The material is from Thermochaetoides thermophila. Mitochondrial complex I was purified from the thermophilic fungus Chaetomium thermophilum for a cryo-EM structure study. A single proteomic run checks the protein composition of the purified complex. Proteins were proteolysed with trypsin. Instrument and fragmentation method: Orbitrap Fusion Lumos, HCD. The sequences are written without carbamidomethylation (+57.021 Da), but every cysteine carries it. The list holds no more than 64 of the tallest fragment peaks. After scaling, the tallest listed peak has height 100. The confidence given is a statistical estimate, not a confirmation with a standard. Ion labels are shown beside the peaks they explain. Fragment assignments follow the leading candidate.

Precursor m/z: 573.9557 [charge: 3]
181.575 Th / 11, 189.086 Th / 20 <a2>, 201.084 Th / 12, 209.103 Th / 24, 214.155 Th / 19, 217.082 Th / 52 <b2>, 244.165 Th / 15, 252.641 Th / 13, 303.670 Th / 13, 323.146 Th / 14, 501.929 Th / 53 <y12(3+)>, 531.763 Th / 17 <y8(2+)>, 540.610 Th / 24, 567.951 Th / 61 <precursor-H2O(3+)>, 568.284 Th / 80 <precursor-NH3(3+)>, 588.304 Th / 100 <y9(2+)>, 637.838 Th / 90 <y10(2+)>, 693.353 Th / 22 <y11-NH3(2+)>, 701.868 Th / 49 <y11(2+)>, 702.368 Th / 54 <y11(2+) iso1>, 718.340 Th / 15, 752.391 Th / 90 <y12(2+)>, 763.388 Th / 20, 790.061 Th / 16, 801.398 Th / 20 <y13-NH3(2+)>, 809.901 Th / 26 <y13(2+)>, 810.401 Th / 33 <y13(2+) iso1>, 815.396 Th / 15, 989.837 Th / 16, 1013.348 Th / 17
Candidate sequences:
1) TDTQVLKEESERER (prob. 0.90)
Elemental formula: C69H118N22O29 | Calculated mass: 1718.8435 Da | Share of listed intensity explained: 76% | Bond coverage: 6 of 13 | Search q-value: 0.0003 | Protein match: Uncharacterized protein (CTHT_0009570, G0S0C9) | Neutral mass: 1718.845 Da | Order not fixed by the main ion series: K7-R14